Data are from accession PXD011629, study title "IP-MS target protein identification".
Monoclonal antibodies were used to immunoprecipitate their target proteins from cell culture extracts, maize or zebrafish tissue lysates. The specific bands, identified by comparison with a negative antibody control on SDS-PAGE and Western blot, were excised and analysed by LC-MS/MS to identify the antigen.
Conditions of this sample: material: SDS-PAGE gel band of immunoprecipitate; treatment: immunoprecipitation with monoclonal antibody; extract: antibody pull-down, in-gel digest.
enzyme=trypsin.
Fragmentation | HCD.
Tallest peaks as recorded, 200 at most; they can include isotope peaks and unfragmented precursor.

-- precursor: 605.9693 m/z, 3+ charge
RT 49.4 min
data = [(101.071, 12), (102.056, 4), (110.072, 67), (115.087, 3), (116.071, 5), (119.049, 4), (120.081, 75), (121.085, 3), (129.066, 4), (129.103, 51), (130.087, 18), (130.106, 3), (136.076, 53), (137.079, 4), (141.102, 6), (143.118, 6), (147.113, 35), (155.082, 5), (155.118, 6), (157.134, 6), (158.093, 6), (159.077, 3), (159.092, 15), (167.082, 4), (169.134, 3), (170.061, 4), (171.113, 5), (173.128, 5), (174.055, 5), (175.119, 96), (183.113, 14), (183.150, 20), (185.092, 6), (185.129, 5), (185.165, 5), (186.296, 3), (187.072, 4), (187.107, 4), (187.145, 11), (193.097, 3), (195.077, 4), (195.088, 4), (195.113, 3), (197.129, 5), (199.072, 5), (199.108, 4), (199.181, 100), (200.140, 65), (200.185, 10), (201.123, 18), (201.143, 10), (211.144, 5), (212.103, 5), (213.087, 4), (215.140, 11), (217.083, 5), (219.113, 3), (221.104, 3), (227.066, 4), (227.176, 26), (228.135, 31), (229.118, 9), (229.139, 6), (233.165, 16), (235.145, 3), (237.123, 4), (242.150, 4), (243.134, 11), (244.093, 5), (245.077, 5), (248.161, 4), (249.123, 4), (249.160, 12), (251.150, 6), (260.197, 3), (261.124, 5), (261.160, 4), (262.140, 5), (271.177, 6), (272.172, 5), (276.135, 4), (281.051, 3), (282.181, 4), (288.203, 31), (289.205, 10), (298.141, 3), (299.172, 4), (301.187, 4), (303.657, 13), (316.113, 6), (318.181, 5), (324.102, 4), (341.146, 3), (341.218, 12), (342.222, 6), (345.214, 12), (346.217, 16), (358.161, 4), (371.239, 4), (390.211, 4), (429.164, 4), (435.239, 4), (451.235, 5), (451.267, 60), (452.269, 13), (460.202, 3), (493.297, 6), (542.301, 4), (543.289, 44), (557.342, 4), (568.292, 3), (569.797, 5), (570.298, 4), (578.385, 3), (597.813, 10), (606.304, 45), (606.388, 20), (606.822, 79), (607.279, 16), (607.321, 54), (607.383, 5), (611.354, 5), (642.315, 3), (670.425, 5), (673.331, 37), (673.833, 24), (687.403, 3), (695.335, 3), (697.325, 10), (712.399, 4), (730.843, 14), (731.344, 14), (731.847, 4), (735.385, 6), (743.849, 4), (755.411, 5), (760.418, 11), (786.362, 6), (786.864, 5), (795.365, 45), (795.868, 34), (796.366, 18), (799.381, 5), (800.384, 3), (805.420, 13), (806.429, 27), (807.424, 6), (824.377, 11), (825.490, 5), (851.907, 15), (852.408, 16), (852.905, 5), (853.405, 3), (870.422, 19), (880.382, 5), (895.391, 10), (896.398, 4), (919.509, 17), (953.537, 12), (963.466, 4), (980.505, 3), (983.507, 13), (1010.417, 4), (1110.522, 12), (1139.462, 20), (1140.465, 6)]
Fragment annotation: 175.119 -> y1, 288.203 -> y2, 451.267 -> y3, 695.335 -> y5, 824.377 -> y6, 673.331 -> y10++, 730.843 -> y11++, 795.365 -> y12++, 851.907 -> y13++, 227.176 -> b2, 158.093 -> y1-NH3, 271.177 -> y2-NH3, 1110.522 -> y8-NH3, 786.362 -> y12-H2O++, 199.181 -> a2, 316.113 -> int EDA, 358.161 -> int LED, 102.056 -> Imm-E, 120.081 -> Imm-F, 136.076 -> Imm-Y, 121.085 -> Imm-F M+1, 137.079 -> Imm-Y M+1, 200.185 -> a2 M+1, 289.205 -> y2 M+1, 452.269 -> y3 M+1, 673.833 -> y10++ M+1, 731.344 -> y11++ M+1, 731.847 -> y11++ M+2, 786.864 -> y12-H2O++ M+1, 795.868 -> y12++ M+1, 796.366 -> y12++ M+2, 852.408 -> y13++ M+1, 852.905 -> y13++ M+2, 853.405 -> y13++ M+3
Match: LLEDAFFREEDYIR (secure)
Modified residues: none | Formula: C83H122N20O26 | Mass error: +1.2 ppm | Intensity explained: 37% | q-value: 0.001 | Source protein: Probable ATP-dependent RNA helicase DHX34 (DHX34, Q14147) | Location: 38-51 | Taxon: Homo sapiens | Measured neutral mass: 1814.886 Da